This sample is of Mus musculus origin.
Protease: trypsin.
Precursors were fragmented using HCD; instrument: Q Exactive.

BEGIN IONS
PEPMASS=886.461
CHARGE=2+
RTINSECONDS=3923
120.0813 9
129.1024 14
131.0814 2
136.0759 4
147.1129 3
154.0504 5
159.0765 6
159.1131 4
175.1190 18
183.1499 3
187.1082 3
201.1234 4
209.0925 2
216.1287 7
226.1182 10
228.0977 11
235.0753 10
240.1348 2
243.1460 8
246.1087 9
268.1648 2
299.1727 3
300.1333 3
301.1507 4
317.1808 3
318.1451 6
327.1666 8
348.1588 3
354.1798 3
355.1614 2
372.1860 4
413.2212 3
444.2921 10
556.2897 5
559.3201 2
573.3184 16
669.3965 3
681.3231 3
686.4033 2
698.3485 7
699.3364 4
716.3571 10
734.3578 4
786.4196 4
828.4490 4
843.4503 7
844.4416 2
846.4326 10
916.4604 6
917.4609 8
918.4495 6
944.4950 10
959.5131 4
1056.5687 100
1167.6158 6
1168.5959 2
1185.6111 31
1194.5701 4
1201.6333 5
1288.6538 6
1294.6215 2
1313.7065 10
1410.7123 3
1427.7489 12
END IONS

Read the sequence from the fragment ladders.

For the precursor at m/z 886.461 in charge state 2+, the neutral mass is 1770.907 Da.

y ions: C-terminus first, starting mass water plus a proton (19.018):
y1 175.1190: +156.1012 = R
y(n) 573.3184: +398.1994 = a gap, not read here
y(n) 686.4033: +113.0849 = L/I
y(n) 846.4326: +160.0293 = C(+57.02)
y(n) 959.5131: +113.0805 = L/I
y(n) 1056.5687: +97.0556 = P
y(n) 1185.6111: +129.0424 = E
y(n) 1313.7065: +128.0954 = K
y(n) 1427.7489: +114.0424 = N
MH+ - last y ion: 344.17 = a gap, not read here

With a proton (1.007) as the starting point, the b ladder from the N-terminus reads:
b2 159.0765: +158.0692 = possibly A + S, or G + T (order not shown)
b3 246.1087: +87.0322 = S
b(n) 716.3571: +470.2484 = a gap, not read here

Given the precursor mass, the b ion at 246.1087 and the y ion at 1427.7489 break bonds that are 99.06 apart: V

Result: [gap 158.0692]SVNKEPLC[Carbamidomethyl]L[gap 398.1994]R, incomplete where a mass is shown. I and L are not distinguished.

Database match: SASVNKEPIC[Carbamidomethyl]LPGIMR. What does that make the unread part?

158.0692: SA, 158.069 by calculation
398.1994: PGIM, 398.199 by calculation
Calculated mass 1770.912 Da; observed 1770.907 Da.

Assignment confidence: 0.99
Fragment matches:
* 131.0814 = a2
* 159.0765 = b2
* 159.1131 = int SV-CO
* 175.1190 = y1
* 187.1082 = int SV
* 228.0977 = b3-H2O
* 243.1460 = int NK
* 246.1087 = b3
* 268.1648 = int LPG
* 301.1507 = int SVN
* 327.1666 = b4-H2O
* 354.1798 = int NKE-H2O
* 372.1860 = int NKE
* 556.2897 = y5-NH3
* 573.3184 = y5
* 686.4033 = y6
* 698.3485 = b7-H2O
* 699.3364 = b7-NH3
* 716.3571 = b7
* 846.4326 = y7
* 959.5131 = y8
* 1056.5687 = y9
* 1168.5959 = y10-NH3
* 1185.6111 = y10
* 1313.7065 = y11
* 1410.7123 = y12-NH3
* 1427.7489 = y12